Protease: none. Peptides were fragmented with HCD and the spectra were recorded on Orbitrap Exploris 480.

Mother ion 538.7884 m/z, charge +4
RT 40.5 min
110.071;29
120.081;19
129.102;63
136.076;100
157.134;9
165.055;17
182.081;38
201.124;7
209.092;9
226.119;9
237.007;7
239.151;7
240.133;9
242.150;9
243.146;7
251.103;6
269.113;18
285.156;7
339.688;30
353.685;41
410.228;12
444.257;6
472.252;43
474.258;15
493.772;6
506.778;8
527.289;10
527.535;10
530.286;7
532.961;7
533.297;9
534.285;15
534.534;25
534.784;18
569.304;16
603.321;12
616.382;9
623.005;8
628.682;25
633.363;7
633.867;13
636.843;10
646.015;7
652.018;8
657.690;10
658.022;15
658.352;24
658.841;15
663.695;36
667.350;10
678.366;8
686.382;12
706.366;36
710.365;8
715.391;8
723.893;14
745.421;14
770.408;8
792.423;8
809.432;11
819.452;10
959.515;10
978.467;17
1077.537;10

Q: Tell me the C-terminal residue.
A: It is tyrosine (Y).

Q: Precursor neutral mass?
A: 2151.124 Da = 4 × (m/z − 1.00728).

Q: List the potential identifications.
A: ERSVPHLQKVFDRYKSY 99%

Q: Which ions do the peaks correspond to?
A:
110.071  Imm-H
120.081  Imm-F
136.076  Imm-Y
182.081  y1
242.150  int LQ
251.103  y2-18
269.113  y2
285.156  b5^2
353.685  b6^2
410.228  b7^2
444.257  a4
472.252  b4
474.258  b8^2
534.285  p-18^4
534.534  p-17^4
534.784  p-17^4 13C
569.304  b5
603.321  y9^2
623.005  y15^3
628.682  b15^3
657.690  b16^3
658.022  b16^3 13C
658.352  y10-18^2
658.841  y10-17^2
667.350  y10^2
678.366  a6
706.366  b6
723.893  y11^2
792.423  y12^2
819.452  b7
978.467  y7
1077.537  y8

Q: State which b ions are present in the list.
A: b4, b5, b6, b7, b8, b15 and b16.

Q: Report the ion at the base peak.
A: The peak at m/z 136.076 is assigned to Imm-Y, which represents the immonium ion of tyrosine.

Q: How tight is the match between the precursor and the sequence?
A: theoretical_mz=538.7879; error=+0.9 ppm.